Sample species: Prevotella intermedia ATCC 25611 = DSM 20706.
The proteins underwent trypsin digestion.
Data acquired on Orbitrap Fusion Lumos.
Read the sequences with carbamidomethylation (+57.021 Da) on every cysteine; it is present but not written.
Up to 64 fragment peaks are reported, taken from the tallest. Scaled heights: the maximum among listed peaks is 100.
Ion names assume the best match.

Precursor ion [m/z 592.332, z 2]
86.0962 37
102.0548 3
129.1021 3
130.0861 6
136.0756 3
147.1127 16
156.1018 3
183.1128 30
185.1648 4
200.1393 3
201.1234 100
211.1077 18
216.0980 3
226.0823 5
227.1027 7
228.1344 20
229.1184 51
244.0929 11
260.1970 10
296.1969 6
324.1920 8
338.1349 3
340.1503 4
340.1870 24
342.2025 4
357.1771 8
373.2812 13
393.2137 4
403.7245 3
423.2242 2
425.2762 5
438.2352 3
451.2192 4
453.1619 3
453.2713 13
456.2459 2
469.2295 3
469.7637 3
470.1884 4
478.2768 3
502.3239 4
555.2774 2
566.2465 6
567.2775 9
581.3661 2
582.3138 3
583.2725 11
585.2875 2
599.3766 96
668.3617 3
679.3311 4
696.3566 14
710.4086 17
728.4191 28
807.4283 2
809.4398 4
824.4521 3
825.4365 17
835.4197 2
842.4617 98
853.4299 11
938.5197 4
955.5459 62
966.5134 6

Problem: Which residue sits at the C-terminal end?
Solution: Lysine, i.e. K.

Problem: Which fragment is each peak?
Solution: 86.0962 is imm L/I, 102.0548 is a1, 129.1021 is y1-H2O, 130.0861 is y1-NH3, 147.1127 is y1, 200.1393 is internal-IN-CO, 201.1234 is a2, 211.1077 is b2-H2O, 216.0980 is internal-NE-CO, 226.0823 is internal-NE-H2O, 227.1027 is internal-EP, 228.1344 is internal-IN, 229.1184 is b2, 244.0929 is internal-NE, 260.1970 is y2, 324.1920 is b3-H2O, 340.1870 is internal-PEL, 342.2025 is b3, 357.1771 is internal-INE, 373.2812 is y3, 438.2352 is b4-H2O, 453.2713 is internal-PELI, 456.2459 is b4, 469.2295 is internal-EPEL, 469.7637 is y8-NH3^2, 470.1884 is internal-NEPE, 478.2768 is y8^2, 502.3239 is y4, 567.2775 is b5-H2O, 581.3661 is y5-H2O, 585.2875 is b5, 599.3766 is y5, 710.4086 is y6-H2O, 728.4191 is y6, 824.4521 is y7-H2O, 825.4365 is y7-NH3, 842.4617 is y7, 938.5197 is y8-NH3, 955.5459 is y8

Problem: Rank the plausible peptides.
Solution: EVINEPELIK, probability 99%

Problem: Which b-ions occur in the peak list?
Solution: b2, b3, b4 and b5.

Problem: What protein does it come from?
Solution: 3-phosphoglycerate dehydrogenase (CTM58_04520, A0A2M8TU09), residues 226 to 235 (not unique: other genes encoding it, 3).

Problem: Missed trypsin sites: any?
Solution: Missed cleavages: none.

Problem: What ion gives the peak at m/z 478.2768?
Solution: The peak at m/z 478.2768 is y8^2: the last 8 residues (INEPELIK), charge 2+.